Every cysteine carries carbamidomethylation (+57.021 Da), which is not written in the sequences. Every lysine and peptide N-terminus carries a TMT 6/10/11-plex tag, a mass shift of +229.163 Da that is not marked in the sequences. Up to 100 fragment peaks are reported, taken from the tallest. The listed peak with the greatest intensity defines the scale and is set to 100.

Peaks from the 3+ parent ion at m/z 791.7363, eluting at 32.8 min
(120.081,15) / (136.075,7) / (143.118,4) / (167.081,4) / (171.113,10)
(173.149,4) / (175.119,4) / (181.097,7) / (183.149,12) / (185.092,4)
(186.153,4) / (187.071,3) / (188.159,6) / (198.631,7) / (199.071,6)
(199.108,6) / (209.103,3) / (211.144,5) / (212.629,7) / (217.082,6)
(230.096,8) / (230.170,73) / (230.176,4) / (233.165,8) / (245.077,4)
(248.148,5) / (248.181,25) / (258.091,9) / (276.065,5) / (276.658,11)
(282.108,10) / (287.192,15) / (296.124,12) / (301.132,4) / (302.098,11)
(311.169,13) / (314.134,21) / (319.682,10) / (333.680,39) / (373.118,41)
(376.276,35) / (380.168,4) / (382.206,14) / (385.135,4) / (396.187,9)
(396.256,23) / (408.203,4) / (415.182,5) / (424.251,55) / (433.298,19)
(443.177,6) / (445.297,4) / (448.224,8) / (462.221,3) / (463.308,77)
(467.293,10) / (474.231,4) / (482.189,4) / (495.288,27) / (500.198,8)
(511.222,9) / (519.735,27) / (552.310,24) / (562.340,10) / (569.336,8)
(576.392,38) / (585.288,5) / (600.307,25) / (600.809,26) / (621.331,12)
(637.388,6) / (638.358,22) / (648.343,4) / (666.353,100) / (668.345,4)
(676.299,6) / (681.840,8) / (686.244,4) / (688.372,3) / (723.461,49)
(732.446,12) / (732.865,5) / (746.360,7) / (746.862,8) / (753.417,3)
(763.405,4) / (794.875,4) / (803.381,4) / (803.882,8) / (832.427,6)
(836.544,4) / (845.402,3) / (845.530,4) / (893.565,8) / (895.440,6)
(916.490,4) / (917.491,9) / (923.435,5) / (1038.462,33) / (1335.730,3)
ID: GHAGNPCDPTDEGIFISK (confidence 0.99)
Theoretical neutral mass: 2372.1836 Da; Precursor mass error: +1.4 ppm; Intensity explained: 72%; Backbone bonds with an ion: 15 of 17; Organism: Rattus norvegicus; Precursor neutral mass: 2372.187 Da; Order not fixed by the main ion series: P9-D11
Assigned peaks: Imm-F = 120.081; int(GI-CO) = 143.118; int(GI) = 171.113; int(PT-H2O) = 181.097; int(EG) = 187.071; int(TD-H2O) = 199.071; int(PT) = 199.108; int(HA) = 209.103; b2++ = 212.629; int(TD) = 217.082; int(PC-CO) = 230.096; cleaved tag = 230.170; int(DE) = 245.077; b3++ = 248.148; int(PC) = 258.091; int(CD) = 276.065; b4++ = 276.658; b1+ = 287.192; int(DPT-H2O) = 296.124; int(DEG) = 302.098; int(DPT) = 314.134; b5++ = 333.680; int(PCD) = 373.118; y1+ = 376.276; int(HAGN) = 380.168; b6++ = 382.206; a2+ = 396.256; int(DEGI) = 415.182; b2+ = 424.251; int(PTDE) = 443.177; y2-H2O+ = 445.297; b7++ = 462.221; y2+ = 463.308; a3+ = 467.293; b3+ = 495.288; int(PTDEG) = 500.198; b8-NH3++ = 511.222; b8++ = 519.735; b4+ = 552.310; y3+ = 576.392; a5+ = 638.358; b5-H2O+ = 648.343; b5+ = 666.353; b11++ = 676.299; int(PCDPTD) = 686.244; y4+ = 723.461; b6+ = 763.405; y5+ = 836.544; y6+ = 893.565; a7+ = 895.440; b7+ = 923.435; b8+ = 1038.462; y10+ = 1335.730

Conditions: The sample is from Rattus norvegicus. Proteolysis: trypsin. Measured on Orbitrap Fusion (HCD).